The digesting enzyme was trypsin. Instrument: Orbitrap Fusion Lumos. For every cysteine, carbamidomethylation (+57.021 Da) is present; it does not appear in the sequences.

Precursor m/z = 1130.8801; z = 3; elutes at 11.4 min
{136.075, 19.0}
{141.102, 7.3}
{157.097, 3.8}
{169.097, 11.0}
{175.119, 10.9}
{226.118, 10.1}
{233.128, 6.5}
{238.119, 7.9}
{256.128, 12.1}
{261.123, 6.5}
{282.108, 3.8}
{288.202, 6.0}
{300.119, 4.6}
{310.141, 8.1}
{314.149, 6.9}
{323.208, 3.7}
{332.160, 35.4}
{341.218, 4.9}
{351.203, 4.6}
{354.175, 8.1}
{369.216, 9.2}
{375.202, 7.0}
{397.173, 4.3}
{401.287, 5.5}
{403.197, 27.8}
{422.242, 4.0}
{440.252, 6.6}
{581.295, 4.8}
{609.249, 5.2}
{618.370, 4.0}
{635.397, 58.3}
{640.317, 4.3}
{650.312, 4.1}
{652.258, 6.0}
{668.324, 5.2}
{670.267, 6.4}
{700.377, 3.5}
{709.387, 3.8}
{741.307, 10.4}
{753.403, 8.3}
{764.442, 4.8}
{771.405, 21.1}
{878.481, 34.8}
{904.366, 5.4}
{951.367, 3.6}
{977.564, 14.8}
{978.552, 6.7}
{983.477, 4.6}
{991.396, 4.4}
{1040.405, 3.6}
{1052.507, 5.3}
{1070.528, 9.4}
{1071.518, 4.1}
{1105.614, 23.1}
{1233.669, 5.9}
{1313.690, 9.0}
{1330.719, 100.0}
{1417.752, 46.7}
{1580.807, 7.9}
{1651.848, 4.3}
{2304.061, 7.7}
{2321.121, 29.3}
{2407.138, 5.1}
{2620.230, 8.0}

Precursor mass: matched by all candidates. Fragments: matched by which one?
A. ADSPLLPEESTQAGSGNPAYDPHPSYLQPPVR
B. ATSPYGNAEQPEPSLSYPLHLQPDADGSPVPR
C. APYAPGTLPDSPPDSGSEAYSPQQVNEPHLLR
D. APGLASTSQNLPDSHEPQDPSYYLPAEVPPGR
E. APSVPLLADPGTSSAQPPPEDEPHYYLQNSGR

Choice C, APYAPGTLPDSPPDSGSEAYSPQQVNEPHLLR.

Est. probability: 0.99
Matched peaks:
- y1, 175.119
- y2, 288.202
- y3, 401.287
- y5, 635.397
- y6, 764.442
- y7, 878.481
- y8, 977.564
- y9, 1105.614
- y10, 1233.669
- y11, 1330.719
- y12, 1417.752
- y12^2, 709.387
- y13, 1580.807
- y14, 1651.848
- y21, 2321.121
- y24, 2620.230
- b2, 169.097
- b3, 332.160
- b4, 403.197
- b8, 771.405
- b10, 983.477
- b11, 1070.528
- y5-17, 618.370
- y11-17, 1313.690
- y12-18^2, 700.377
- y21-17, 2304.061
- b3-18, 314.149
- b7-18, 640.317
- b8-18, 753.403
- b11-18, 1052.507
- a2, 141.102
- a4, 375.202
- PQ internal, 226.118
- PY-28 internal, 233.128
- PGT-18 internal, 238.119
- PGT internal, 256.128
- PY internal, 261.123
- PDS-18 internal, 282.108
- PDS internal, 300.119
- PPD internal, 310.141
- PQQ internal, 354.175
- PGTL internal, 369.216
- PDSP internal, 397.173
- PGTLPD internal, 581.295
- PDSPPD internal, 609.249
- imm Y, 136.075